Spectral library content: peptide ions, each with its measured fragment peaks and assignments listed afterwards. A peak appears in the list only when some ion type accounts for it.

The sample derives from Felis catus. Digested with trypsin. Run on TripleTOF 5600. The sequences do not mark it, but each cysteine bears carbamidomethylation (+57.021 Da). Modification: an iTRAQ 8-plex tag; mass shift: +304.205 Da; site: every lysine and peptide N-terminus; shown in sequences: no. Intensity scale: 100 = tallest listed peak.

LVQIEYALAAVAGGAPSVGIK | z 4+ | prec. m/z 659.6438
136.077 42 Imm-Y
143.117 13 int. AV-CO
157.098 13 int. VG
167.083 10 int. PS-H2O
171.114 6 int. AV
185.092 10 int. PS
185.129 8 int. AL
186.088 11 int. AGG
242.151 8 int. QI
243.134 6 int. IE
256.167 9 int. ALA
305.213 18 whole tag
390.304 7 a1
418.295 52 b1
451.319 65 y1
517.363 44 b2
564.412 8 y2
621.418 42 y3
645.423 75 b3
720.491 10 y4
758.509 10 b4
807.513 8 y5
887.549 100 b5
904.577 5 y6
1050.620 32 b6
1121.655 17 b7
1234.728 7 b8
Posterior probability: 99%

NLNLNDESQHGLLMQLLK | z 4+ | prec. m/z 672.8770
110.074 29 Imm-H
419.254 29 b1
451.314 100 y1
532.345 20 b2
564.411 62 y2
670.398 8 y9-NH3++
677.477 27 y3
731.464 8 a4
735.375 9 b10++
759.452 20 b4
763.890 33 b11++
876.954 25 b13++
1314.643 13 b9-H2O
1332.660 9 b9
1509.738 22 b11-NH3
1526.723 32 b11
1639.857 48 b12
Posterior probability: 99%

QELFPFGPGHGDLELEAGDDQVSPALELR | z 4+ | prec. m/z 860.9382
110.071 5 Imm-H
175.118 13 y1
244.092 9 int. DQ
256.129 8 int. SPA
271.173 4 y2-NH3
288.082 5 int. GDD
288.201 19 y2
359.120 8 int. DDQ
411.225 4 int. PALE
417.247 8 y3
433.268 20 b1
464.186 5 int. PGHGD
530.330 6 y4
534.325 4 a2
562.308 30 b2
601.364 12 y5
647.402 5 a3
675.397 31 b3
681.390 4 y6-NH3
698.426 5 y6
707.869 4 b10++
767.452 6 y7-H2O
785.443 100 y7
794.465 9 a4
804.444 4 b4-H2O
822.459 45 b4
884.533 10 y8
995.565 6 y9-NH3
1012.572 6 y9
1036.035 5 b16++
1066.588 5 b6
1123.611 9 b7
1277.659 5 b9
1299.636 4 y12
1586.789 17 b12
1699.857 6 b13
1828.914 27 b14
1941.995 8 b15
Posterior probability: 99%

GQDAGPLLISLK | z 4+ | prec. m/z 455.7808
305.210 48 whole tag
324.227 9 int. PLL
451.323 88 y1
462.300 22 a2
490.292 17 b2
588.288 10 b3-NH3
605.318 84 b3
733.376 100 b5
943.513 26 b7
Posterior probability: 99%

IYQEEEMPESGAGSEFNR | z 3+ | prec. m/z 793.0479
102.054 11 Imm-E
136.075 16 Imm-Y
175.120 33 y1
418.294 100 b1
421.173 11 int. YQE
436.227 13 y3
581.365 46 b2
709.330 32 y6
709.419 39 b3
780.367 17 y7
837.393 44 y8
924.421 52 y9
967.503 38 b5
1053.461 25 y10
1096.552 75 b6
1132.516 18 y11-H2O
1150.515 12 y11
1227.600 12 b7
Posterior probability: 99%